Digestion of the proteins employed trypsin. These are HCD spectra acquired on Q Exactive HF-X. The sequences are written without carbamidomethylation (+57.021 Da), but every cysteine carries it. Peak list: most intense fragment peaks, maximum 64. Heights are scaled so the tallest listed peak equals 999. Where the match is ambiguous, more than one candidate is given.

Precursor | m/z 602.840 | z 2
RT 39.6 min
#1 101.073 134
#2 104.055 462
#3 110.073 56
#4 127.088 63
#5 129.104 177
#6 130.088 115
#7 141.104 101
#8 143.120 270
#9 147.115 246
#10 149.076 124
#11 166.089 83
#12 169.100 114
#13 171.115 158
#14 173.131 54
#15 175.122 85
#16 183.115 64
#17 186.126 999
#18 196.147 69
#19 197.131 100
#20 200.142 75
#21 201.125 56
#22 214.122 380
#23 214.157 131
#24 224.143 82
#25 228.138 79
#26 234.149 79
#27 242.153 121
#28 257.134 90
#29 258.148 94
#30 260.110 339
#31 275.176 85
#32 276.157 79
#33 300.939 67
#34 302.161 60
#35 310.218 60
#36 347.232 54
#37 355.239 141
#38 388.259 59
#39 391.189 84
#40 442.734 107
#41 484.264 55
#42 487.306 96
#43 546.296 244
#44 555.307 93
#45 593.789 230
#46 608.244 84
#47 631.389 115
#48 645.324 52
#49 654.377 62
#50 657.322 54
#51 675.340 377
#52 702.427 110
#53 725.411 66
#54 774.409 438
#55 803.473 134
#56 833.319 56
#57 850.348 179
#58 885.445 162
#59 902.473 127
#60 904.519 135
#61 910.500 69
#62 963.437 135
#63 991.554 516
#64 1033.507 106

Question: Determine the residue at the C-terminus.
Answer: Lysine, written K.

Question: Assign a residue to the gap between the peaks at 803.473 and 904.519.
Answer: gap=101.046; residue=threonine (T); residue mass=101.048

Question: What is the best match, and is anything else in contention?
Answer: {"NVSTTAGNILSK": 0.99}

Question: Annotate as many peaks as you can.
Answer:
129.104  y1-H2O
130.088  y1-NH3
147.115  y1
186.126  a2
214.122  b2
234.149  y2
347.232  y3
631.389  y6
702.427  y7
803.473  y8
904.519  y9
991.554  y10
Probably co-isolated: GLMQVEGDQVK/2 at m/z 602.31, with b2 171.115, y5 546.296, y6 675.340, y7 774.409, y8 902.473, y9 1033.507